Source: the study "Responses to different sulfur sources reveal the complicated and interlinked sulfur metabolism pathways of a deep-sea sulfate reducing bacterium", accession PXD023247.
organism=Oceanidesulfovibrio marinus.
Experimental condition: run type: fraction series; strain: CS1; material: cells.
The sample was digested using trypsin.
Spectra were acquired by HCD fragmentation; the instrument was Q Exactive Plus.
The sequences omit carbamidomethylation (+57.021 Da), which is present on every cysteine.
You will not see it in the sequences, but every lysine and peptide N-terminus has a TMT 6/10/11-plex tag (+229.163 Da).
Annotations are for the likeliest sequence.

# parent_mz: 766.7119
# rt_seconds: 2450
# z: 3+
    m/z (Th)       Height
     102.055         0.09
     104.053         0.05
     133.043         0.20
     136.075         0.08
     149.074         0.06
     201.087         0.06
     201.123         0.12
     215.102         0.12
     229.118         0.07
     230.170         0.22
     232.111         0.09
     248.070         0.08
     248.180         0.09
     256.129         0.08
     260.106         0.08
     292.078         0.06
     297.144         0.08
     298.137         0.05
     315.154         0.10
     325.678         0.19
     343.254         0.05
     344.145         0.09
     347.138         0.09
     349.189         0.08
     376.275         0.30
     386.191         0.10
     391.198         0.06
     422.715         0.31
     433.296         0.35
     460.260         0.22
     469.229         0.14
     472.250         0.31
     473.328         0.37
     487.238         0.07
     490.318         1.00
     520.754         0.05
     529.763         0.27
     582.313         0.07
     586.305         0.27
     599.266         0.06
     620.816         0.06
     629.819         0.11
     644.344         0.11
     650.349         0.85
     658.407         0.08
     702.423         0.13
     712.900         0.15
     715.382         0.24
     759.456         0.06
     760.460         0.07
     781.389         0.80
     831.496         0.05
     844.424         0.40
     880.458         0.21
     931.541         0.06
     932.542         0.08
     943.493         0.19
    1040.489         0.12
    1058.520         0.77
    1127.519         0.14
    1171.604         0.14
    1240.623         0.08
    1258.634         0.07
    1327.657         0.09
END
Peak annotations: 376.28 y(1) +K; 433.30 y(2) +G; 490.32 y(3) +G; 650.35 y(4) +C; 325.68 y(4)^2+; 781.39 y(5) +M; 391.20 y(5)^2+; 880.46 y(6) +V; 1040.49 y(7) +C; 1127.52 y(8) +S; 460.26 b(2) +TE; 644.34 b(4) +PS; 715.38 b(5) +A; 844.42 b(6) +E; 943.49 b(7) +V; 1058.52 b(8) +D; 1171.60 b(9) +I; 1258.63 b(10) +S; 201.09 AE internal; 201.12 IS internal; 215.10 VD internal; 229.12 EV internal; 232.11 CV-CO internal; 248.07 SC internal; 256.13 PSA internal; 260.11 CV internal; 292.08 MC internal; 344.15 EVD internal; 347.14 SCV internal; 599.27 PSAEVD internal; 102.06 immonium E; 104.05 immonium M; 133.04 immonium C(cam); 230.17 whole tag
Leading candidate: TEPSAEVDISCVMCGGK
Estimated probability: 0.99
Also possible: -
PTMs: only the fixed ones
Precursor mass error: +1.4 ppm
Explained intensity: 68%
Backbone bonds with an ion: 14 of 16
Protein: Phenylalanine--tRNA ligase alpha subunit (pheS, A0ABX6NIE3)
Protein positions: 255-271
Cleavage: one end was not made by the enzyme
Stretches of unproven order: T1-E2, P3-S4